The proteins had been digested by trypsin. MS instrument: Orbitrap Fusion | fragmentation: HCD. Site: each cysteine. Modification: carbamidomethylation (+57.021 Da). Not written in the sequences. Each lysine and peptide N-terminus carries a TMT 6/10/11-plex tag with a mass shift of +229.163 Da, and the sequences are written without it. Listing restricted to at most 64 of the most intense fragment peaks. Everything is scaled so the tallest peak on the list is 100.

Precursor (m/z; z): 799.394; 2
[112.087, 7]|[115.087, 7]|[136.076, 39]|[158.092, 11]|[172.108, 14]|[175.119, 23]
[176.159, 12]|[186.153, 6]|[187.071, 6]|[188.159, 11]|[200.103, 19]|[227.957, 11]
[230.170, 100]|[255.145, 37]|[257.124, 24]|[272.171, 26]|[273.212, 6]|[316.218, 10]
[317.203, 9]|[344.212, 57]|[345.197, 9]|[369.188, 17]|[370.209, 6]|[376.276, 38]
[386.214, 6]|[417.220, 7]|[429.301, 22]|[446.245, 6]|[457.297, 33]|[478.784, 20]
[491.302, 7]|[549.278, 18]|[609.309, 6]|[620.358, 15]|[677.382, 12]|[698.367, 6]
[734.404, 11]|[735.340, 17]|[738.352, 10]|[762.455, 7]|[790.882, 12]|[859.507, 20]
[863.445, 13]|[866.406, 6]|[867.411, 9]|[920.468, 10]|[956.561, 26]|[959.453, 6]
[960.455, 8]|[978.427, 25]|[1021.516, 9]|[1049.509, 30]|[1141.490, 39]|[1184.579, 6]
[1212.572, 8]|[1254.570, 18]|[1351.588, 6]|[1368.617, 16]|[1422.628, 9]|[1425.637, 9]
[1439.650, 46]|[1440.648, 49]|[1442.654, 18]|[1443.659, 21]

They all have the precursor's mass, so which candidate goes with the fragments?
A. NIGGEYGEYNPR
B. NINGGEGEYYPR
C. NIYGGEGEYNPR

C - NIYGGEGEYNPR. b and y ions with a match: 13 for A, 6 for B and 17 for C.

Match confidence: firm
Assigned peaks: 175.12 is y1, 272.17 is y2, 386.21 is y3, 549.28 is y4, 735.34 is y6, 978.43 is y9, 1141.49 is y10, 1254.57 is y11, 344.21 is b1, 457.30 is b2, 620.36 is b3, 677.38 is b4, 734.40 is b5, 863.45 is b6, 920.47 is b7, 1049.51 is b8, 1212.57 is b9, 158.09 is y1-NH3, 255.15 is y2-NH3, 369.19 is y3-NH3, 316.22 is a1, 429.30 is a2, 1021.52 is a8, 1184.58 is a9, 790.88 is prec-NH3++, 187.07 is int(GE), 112.09 is immonium R-NH3, 136.08 is immonium Y, 230.17 is intact tag